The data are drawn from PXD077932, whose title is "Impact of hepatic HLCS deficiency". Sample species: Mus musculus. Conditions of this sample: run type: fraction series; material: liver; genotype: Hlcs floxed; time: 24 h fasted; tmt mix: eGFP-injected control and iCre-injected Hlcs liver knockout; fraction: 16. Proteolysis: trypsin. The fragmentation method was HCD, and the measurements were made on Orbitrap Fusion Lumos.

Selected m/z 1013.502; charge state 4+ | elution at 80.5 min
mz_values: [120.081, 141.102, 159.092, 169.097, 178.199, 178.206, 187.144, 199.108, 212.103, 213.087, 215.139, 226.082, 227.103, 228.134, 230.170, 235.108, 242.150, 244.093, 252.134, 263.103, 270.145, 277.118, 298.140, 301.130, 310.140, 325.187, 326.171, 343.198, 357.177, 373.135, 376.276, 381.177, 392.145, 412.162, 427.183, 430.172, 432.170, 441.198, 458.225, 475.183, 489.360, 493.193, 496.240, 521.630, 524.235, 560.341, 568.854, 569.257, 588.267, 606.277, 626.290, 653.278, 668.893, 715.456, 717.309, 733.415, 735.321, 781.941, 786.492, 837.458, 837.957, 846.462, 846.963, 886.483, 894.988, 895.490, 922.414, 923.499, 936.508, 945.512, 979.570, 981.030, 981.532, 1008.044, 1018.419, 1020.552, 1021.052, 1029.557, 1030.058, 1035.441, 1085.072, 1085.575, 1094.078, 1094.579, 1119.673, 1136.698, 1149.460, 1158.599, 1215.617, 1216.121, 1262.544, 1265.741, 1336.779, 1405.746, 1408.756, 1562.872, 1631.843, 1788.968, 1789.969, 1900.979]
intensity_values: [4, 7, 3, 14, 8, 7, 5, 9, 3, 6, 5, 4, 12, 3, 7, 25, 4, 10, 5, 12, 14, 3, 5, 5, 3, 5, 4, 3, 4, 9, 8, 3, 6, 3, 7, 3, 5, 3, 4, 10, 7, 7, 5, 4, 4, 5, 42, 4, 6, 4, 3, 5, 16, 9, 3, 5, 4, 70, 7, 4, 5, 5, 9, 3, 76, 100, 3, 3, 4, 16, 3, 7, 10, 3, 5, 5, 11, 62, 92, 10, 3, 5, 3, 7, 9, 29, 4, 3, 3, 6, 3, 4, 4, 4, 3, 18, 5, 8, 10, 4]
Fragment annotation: 376.276 is y(1) +K(+229.16); 489.360 is y(2) +L; 715.456 is y(4) +PE; 786.492 is y(5) +A; 1136.698 is y(8) +PPR; 568.854 is y(8)++; 1265.741 is y(9) +E; 1336.779 is y(10) +A; 668.893 is y(10)++; 733.415 is y(11)++ +E; 1562.872 is y(12) +P; 781.941 is y(12)++; 521.630 is y(12)+++; 846.462 is y(13)++ +E; 1788.968 is y(14) +P; 894.988 is y(14)++; 945.512 is y(15)++ +T; 981.030 is y(16)++ +A; 1029.557 is y(17)++ +P; 1094.078 is y(18)++ +E; 1158.599 is y(19)++ +E; 1215.617 is y(20)++ +N; 263.103 is b(2) +DF; 392.145 is b(3) +E; 493.193 is b(4) +T; 606.277 is b(5) +L; 735.321 is b(6) +E; 1035.441 is b(8) +NW; 1119.673 is y(8)-NH3; 560.341 is y(8)-NH3++; 837.458 is y(13)-H2O++; 837.957 is y(13)-NH3++; 886.483 is y(14)-NH3++; 936.508 is y(15)-H2O++; 1020.552 is y(17)-H2O++; 1021.052 is y(17)-NH3++; 1085.072 is y(18)-H2O++; 1085.575 is y(18)-NH3++; 475.183 is b(4)-H2O; 588.267 is b(5)-H2O; 717.309 is b(6)-H2O; 1018.419 is b(8)-NH3; 1149.460 is b(9)-NH3; 1262.544 is b(10)-NH3; 235.108 is a(2); 141.102 is internal-PA-CO; 169.097 is internal-PA; 187.144 is internal-TL-CO; 199.108 is internal-TP; 215.139 is internal-TL; 226.082 is internal-EN-H2O; 227.103 is internal-EP; 228.134 is internal-LN; 242.150 is internal-LQ; 244.093 is internal-EN; 252.134 is internal-PAT-H2O; 270.145 is internal-PAT; 277.118 is internal-FE; 298.140 is internal-EPA; 301.130 is internal-NW; 325.187 is internal-LQT-H2O; 343.198 is internal-LQT; 357.177 is internal-LEN; 373.135 is internal-NEE; 412.162 is internal-ENW-H2O; 427.183 is internal-EEPA; 430.172 is internal-ENW; 432.170 is internal-NWM; 458.225 is internal-TLEN; 496.240 is internal-PATPE; 524.235 is internal-PEPEA; 653.278 is internal-PEPEAE; 120.081 is Imm-F; 159.092 is Imm-W; 230.170 is tag ion; 846.963 is y(13)++ isotope; 895.490 is y(14)++ isotope; 981.532 is y(16)++ isotope; 1030.058 is y(17)++ isotope; 1094.579 is y(18)++ isotope; 1216.121 is y(20)++ isotope; 1789.969 is y(14) isotope
Sequence: DFETLENWMLQTLNEEPATPEPEAEPPRAPELK(+229.16)
Reliability: confident, 99%
Runners-up: none
Modified residues: a TMT 6/10/11-plex tag on K33; Molecular formula: C177[13C]4H277N42[15N]O60S; Monoisotopic mass: 4049.9771 Da; Share of listed intensity explained: 93%; Neutral mass: 4049.979 Da